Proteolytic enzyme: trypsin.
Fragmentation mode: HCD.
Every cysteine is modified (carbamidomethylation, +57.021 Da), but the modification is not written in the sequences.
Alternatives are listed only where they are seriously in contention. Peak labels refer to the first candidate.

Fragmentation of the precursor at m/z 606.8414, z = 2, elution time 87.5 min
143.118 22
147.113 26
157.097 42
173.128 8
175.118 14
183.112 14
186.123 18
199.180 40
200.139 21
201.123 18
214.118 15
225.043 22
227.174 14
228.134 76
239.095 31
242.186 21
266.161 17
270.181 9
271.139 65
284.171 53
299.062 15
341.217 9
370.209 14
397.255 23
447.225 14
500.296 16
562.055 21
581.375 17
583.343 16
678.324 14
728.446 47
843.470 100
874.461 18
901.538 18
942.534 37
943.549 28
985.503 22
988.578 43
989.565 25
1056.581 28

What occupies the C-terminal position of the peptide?
The residue is lysine (K).

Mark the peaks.
147.113 [y1]; 157.097 [b1]; 186.123 [internal NV-28]; 199.180 [internal LI-28]; 214.118 [internal NV]; 227.174 [internal LI]; 266.161 [y2-18]; 271.139 [b2]; 284.171 [y2]; 370.209 [b3]; 397.255 [y3]; 447.225 [internal DFAL]; 581.375 [y5]; 728.446 [y6]; 843.470 [y7]; 942.534 [y8]; 1056.581 [y9]

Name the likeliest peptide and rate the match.
(+43.01)-LNVDFALIHK
Certainty: 99%